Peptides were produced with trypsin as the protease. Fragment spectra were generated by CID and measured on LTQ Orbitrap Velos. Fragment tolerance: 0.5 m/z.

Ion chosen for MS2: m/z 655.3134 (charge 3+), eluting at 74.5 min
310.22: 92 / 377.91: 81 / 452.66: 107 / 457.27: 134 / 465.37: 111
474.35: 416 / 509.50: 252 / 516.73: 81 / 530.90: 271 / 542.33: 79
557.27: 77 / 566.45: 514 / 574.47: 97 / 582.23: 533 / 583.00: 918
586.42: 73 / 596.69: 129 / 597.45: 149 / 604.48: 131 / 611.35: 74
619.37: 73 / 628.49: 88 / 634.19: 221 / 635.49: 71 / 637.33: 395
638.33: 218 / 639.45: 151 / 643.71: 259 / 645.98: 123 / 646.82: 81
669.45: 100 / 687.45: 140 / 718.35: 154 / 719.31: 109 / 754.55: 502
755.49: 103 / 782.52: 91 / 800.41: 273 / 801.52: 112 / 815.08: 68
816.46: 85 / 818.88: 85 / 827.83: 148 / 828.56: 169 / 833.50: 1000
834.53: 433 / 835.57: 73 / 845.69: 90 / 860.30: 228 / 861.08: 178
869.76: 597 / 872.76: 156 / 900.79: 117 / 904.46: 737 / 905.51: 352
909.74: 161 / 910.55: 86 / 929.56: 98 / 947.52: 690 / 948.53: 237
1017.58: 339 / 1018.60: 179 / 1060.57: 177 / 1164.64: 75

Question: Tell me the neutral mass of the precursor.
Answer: From (m/z − 1.00728) × 3 we get 1962.918 Da.

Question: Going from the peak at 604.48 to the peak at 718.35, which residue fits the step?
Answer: The distance between the peaks is 113.87, which fits the residue mass of asparagine (N), 114.04.

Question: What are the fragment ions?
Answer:
310.22: y2
604.48: y4
718.35: y5
833.50: y6
904.46: y7
1017.58: y8
509.50: y8++
1164.64: y9
583.00: y9++
869.76: y14++
687.45: b6
800.41: b7
947.52: b8
474.35: b8++
1060.57: b9
530.90: b9++
566.45: b10++
909.74: b15++
669.45: b6-H2O
782.52: b7-H2O
465.37: b8-H2O++
557.27: b10-H2O++
457.27: y3 or b4
754.55: y12++ or b13++
801.52: b7 M+1
834.53: y6 M+1
905.51: y7 M+1
948.53: b8 M+1
1018.60: y8 M+1

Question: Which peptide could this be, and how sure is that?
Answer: IIDDETLM(ox)IADNFFYK (near certain, 99%)